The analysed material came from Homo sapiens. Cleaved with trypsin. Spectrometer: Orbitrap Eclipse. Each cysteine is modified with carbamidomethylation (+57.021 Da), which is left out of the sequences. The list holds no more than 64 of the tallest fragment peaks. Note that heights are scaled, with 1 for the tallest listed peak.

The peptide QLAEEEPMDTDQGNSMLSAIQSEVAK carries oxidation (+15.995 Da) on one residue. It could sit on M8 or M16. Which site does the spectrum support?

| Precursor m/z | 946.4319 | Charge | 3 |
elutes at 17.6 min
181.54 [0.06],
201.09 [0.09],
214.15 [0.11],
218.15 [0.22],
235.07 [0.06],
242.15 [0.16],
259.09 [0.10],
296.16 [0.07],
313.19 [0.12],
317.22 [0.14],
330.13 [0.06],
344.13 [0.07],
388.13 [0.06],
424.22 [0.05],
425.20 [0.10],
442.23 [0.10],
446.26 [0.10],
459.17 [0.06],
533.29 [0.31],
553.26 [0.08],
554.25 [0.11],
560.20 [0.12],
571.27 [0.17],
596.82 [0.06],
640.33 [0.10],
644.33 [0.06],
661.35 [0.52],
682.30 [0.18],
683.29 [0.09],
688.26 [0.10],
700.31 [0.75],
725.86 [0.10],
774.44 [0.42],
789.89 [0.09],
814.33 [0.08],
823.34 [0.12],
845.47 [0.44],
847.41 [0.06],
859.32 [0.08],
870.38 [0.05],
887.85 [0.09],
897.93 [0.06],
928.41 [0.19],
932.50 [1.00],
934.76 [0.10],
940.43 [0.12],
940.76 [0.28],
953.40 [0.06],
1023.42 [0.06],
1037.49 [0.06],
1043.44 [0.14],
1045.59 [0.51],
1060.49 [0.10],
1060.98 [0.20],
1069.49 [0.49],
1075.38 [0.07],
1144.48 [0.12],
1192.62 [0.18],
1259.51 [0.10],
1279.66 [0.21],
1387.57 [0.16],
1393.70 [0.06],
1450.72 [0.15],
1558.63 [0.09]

Judged by b8 at 928.41, y11 at 1192.62 and y12 at 1279.66, the fit is to M16 and not to M8. The modified residue is M16: QLAEEEPMDTDQGNSM[Oxidation]LSAIQSEVAK.

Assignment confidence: near certain
Peak annotations: 932.50 y9 | 700.31 b6 | 661.35 y6 | 1045.59 y10 | 1069.49 y20²⁺ | 845.47 y8 | 774.44 y7 | 533.29 y5 | 940.76 prec-NH3³⁺ | 218.15 y2 | 1279.66 y12 | 1060.98 y20-NH3²⁺ | 928.41 b8 | 1192.62 y11 | 682.30 b6-H2O | 571.27 b5 | 1387.57 b12 | 242.15 b2 | 1450.72 y14 | 1043.44 b9 | 317.22 y3 | 1144.48 b10 | 940.43 prec-H2O³⁺ | 313.19 b3 | 560.20 int PMDTD | 554.25 b5-NH3 | 214.15 a2 | 442.23 b4 | 446.26 y4 | 425.20 b4-NH3 | 1259.51 b11 | 725.86 y14²⁺ | 640.33 y12²⁺ | 1060.49 y20-H2O²⁺ | 259.09 int EE | 688.26 int PMDTDQ | 683.29 b6-NH3 | 789.89 y15²⁺ | 201.09 int AE | 1558.63 b14 | 553.26 b5-H2O | 296.16 b3-NH3 | 344.13 int PMD | 847.41 y16²⁺ | 1393.70 y13 | 459.17 int AEEE | 897.93 y17²⁺ | 330.13 int AEE | 644.33 y6-NH3 | 1037.49 y20-CH4SO²⁺ | 235.07 int SM[Oxidation] | 388.13 int EEE | 596.82 y11²⁺ | 424.22 b4-H2O